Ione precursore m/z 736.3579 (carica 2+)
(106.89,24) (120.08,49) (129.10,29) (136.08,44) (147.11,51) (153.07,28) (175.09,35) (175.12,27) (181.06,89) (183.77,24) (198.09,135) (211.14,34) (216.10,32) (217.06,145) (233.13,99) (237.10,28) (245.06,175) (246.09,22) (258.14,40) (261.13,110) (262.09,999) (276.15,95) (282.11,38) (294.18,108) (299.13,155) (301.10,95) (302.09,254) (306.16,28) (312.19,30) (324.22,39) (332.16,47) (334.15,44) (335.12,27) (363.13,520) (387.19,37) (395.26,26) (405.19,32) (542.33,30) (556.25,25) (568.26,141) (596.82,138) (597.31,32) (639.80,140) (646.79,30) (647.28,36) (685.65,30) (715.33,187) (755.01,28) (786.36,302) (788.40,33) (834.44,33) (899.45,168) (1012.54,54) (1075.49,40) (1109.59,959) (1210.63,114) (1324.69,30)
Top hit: M[Oxidation]NTPLLAFYEEK (high)
Monoisotopic mass: 1470.7065 Da
Error: -3.5 ppm
Intensity explained: 75%
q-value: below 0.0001
Protein match: Adenylate kinase (adk, A0A3Q8CTP6)
Location: 179-190
Observed mass: 1470.701 Da
Fragment matches:
mz,ion
120.08,imm(F)
129.10,y1-H2O
136.08,imm(Y)
147.11,y1
198.09,b2-CH4SO
211.14,PL internal
216.10,NT internal
245.06,b2-NH3
258.14,y2-H2O
262.09,b2
276.15,y2
294.18,TPL-H2O internal
299.13,b3-CH4SO
312.19,TPL internal
363.13,b3
387.19,y3-H2O
405.19,y3
542.33,PLLAF internal
556.25,b5-NH3
568.26,y4
596.82,y10-H2O^2
597.31,y10-NH3^2
715.33,y5
786.36,y6
899.45,y7
1012.54,y8
1109.59,y9
1210.63,y10
1324.69,y11

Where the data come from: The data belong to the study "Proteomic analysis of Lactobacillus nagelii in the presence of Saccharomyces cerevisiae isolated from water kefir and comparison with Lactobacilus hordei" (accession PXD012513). Recorded for this sample: organism: Liquorilactobacillus hordei; strain: TMW 1.1822; material: whole culture cells; treatment: none (single culture); time: 10 hour; medium: water kefir medium. Proteins were subjected to digestion with trypsin. Instrument: Q Exactive HF (fragmentation by HCD).